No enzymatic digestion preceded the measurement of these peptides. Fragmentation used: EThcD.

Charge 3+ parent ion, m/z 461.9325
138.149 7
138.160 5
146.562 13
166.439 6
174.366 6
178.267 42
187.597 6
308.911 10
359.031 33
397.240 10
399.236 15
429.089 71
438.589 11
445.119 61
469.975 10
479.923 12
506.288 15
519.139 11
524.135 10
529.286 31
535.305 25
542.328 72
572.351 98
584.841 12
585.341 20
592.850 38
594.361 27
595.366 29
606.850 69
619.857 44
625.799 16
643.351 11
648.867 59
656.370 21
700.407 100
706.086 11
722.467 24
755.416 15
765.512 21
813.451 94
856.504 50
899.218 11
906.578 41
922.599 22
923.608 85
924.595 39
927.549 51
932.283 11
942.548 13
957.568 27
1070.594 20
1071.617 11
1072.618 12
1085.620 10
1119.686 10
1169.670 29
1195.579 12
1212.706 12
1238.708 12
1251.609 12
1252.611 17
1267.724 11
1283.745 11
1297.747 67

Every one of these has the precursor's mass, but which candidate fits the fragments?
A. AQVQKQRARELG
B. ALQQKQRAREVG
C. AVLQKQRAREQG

Candidate A.

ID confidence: very high, 99%
Fragment annotation:
c6	700.407
c5	572.351
z7	813.451
c9^2	542.328
c10^2	606.850
z11^2	648.867
c8	927.549
c7	856.504
y10^2	592.850
z5	529.286
z10+H	1169.670
y8	957.568
z9^2	535.305
internal REL	399.236
z8+H	942.548
z10^2	584.841
c10	1212.706
y9	1085.620